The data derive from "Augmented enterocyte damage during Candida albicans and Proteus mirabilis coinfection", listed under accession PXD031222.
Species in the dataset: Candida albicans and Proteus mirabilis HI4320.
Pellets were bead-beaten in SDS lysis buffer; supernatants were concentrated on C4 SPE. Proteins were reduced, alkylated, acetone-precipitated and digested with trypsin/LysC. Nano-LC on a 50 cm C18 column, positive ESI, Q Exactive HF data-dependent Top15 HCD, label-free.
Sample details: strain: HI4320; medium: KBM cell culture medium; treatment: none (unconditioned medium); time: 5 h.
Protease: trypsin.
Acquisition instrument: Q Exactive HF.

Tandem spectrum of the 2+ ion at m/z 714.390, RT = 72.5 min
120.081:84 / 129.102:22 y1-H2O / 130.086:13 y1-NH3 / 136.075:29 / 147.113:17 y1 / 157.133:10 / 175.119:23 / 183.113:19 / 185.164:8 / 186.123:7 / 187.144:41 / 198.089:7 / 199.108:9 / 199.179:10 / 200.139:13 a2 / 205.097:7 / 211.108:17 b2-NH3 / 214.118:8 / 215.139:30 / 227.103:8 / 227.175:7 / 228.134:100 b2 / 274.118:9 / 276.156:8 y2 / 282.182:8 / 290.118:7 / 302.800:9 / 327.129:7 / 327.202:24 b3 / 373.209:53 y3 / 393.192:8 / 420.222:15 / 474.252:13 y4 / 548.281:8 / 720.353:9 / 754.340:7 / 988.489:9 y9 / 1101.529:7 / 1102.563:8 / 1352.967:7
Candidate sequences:
1. LNVLENTGLTPEK - 99%
Molecular formula: C62H106N16O22
Monoisotopic mass: 1426.7668 Da
Backbone bonds with an ion: 7 of 12
Protein: Insulinase (Peptidase family M16) (PMI2840, B4EZ80)
Protein's organism: Proteus mirabilis
Measured neutral mass: 1426.765 Da
Order not shown by the fragments: L1-N2, E5-L9